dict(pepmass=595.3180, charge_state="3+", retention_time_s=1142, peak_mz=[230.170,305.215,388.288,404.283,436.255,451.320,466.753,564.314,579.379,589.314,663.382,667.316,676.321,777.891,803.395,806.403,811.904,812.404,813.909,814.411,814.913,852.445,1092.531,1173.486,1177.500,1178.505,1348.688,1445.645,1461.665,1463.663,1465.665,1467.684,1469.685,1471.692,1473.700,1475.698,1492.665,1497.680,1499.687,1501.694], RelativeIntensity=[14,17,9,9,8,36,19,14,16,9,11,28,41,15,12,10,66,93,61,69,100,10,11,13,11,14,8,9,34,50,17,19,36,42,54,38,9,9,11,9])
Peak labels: -
Assignment: unknown
Precursor neutral mass: 1782.932 Da

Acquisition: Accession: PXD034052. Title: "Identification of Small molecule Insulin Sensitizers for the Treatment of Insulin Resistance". This one is from Mus musculus. The protein sample was treated with trypsin for digestion. Mass spectrometer Orbitrap Eclipse, fragmentation HCD.